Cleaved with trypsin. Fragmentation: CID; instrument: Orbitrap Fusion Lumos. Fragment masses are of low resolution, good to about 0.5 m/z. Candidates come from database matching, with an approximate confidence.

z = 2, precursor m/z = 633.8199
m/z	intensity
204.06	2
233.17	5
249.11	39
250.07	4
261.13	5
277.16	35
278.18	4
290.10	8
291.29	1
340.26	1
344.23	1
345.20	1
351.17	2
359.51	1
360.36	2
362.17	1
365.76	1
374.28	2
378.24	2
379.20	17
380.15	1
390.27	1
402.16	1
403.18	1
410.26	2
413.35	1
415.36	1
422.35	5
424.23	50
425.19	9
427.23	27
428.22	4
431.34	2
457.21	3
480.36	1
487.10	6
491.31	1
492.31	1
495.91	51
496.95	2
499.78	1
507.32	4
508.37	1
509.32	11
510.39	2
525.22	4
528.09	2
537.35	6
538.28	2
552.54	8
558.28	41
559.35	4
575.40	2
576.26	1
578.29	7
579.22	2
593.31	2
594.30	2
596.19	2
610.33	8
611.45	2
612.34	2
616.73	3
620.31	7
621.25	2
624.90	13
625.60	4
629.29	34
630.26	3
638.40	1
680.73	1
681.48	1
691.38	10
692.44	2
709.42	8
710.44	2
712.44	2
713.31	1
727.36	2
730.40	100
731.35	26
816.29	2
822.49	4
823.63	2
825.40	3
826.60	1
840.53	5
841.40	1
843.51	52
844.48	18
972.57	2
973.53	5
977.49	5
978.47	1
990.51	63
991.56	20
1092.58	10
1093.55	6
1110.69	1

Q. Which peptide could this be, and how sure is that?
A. YLFLTAMHDR, probability 99%

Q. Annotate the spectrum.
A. a2 249.11, b2 277.16, y2 290.10, y3-NH3 410.26, y7++ 422.35, b3 424.23, b3 isotope 425.19, y3 427.23, y3 isotope 428.22, y8++ 495.91, a4 509.32, b4 537.35, b4 isotope 538.28, y9++ 552.54, y4 558.28, y4 isotope 559.35, a5 610.33, y5-NH3 612.34, b5-H2O 620.31, b5-H2O isotope 621.25, p-H2O++ 624.90, y5 629.29, y5 isotope 630.26, b6-H2O 691.38, b6-H2O isotope 692.44, b6 709.42, b6 isotope 710.44, y6-H2O 712.44, y6 730.40, y6 isotope 731.35, b7-H2O 822.49, b7-H2O isotope 823.63, y7-H2O 825.40, y7-H2O isotope 826.60, b7 840.53, b7 isotope 841.40, y7 843.51, y7 isotope 844.48, y8-NH3 973.53, b8 977.49, b8 isotope 978.47, y8 990.51, y8 isotope 991.56, b9 1092.58, b9 isotope 1093.55

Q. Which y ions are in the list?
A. y2, y3, y4, y5, y6, y7, y8 and y9.

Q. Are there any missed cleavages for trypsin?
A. There are none.

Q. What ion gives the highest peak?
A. The annotation at m/z 730.40 is y6, which stands for the last 6 residues (TAMHDR), charge 1+.

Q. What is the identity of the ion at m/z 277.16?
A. The ion at m/z 277.16 is b2, corresponding to the first 2 residues (YL), charge 1+.